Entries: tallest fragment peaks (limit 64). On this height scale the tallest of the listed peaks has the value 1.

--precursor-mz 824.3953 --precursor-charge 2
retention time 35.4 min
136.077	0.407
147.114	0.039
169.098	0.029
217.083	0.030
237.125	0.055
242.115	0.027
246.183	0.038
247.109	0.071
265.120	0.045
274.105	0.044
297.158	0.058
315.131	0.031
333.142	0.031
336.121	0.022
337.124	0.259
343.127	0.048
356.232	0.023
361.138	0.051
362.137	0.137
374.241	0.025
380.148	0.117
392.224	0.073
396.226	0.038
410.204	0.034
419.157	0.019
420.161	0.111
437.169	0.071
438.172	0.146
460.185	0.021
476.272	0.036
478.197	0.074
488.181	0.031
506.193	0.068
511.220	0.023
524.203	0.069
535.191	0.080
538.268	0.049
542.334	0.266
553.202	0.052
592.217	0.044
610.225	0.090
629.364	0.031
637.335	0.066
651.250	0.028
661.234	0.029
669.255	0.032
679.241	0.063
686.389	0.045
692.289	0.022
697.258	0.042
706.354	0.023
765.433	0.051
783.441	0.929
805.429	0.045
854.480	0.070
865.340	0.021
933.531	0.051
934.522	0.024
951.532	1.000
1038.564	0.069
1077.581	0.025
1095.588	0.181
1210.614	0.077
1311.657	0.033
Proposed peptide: (carb)-MYTNGSPAPGSPAQVK
Posterior probability: 90%
Could also be: n/a
Monoisotopic mass: 1646.7723 Da
Error: +2.3 ppm
Intensity explained: 66%
Bond coverage: 11 of 15
Organism: Homo sapiens
What each peak is:
136.077 imm. Y
147.114 y1
169.098 PA internal
237.125 YT-28 internal
242.115 GSP internal
246.183 y2
247.109 YT-18 internal
265.120 YT internal
297.158 PAQ internal
356.232 y3-18
374.241 y3
392.224 y8^2+
396.226 PAQV internal
410.204 PAPGS internal
476.272 y10^2+
538.268 PGSPAQ internal
542.334 y5
592.217 b5-18
610.225 b5
629.364 y6
686.389 y7
697.258 b6
765.433 y8-18
783.441 y8
854.480 y9
933.531 y10-18
951.532 y10
1038.564 y11
1077.581 y12-18
1095.588 y12

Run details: The specimen is from Homo sapiens. Fragmented by HCD.